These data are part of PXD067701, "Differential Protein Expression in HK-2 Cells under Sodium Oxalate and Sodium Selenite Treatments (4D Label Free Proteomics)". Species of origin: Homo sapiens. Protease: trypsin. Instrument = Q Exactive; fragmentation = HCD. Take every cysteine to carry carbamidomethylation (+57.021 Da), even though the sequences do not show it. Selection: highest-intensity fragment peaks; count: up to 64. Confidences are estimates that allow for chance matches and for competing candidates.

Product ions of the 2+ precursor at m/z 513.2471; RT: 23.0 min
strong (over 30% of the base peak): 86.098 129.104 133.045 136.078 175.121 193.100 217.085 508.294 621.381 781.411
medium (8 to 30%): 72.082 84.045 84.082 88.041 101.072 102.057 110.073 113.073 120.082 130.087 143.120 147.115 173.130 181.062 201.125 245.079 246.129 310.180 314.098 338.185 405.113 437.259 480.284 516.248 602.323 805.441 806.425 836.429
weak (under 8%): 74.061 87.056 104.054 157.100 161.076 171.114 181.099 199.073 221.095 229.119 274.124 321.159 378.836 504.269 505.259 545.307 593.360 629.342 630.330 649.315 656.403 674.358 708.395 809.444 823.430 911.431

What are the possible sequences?
DECLAVYR
Assignment confidence: 99%

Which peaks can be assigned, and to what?
m/z 72.08: imm(V)
m/z 84.05: imm(E-H2O)
m/z 86.10: imm(L/I)
m/z 88.04: a1
m/z 102.06: imm(E)
m/z 133.05: imm(C(cam))
m/z 136.08: imm(Y)
m/z 143.12: int AV-CO
m/z 171.11: int AV
m/z 175.12: y1
m/z 217.09: a2
m/z 245.08: b2
m/z 246.13: int CL-CO
m/z 274.12: int CL
m/z 321.16: y2-NH3
m/z 338.19: y2
m/z 405.11: b3
m/z 437.26: y3
m/z 508.29: y4
m/z 621.38: y5
m/z 781.41: y6

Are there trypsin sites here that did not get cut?
Zero.

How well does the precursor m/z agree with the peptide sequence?
Computed m/z 513.2397, giving +14.5 ppm error.

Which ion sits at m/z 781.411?
You are looking at y6 at m/z 781.411, which corresponds to the last 6 residues (CLAVYR), charge 1+.

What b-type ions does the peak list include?
b2 and b3.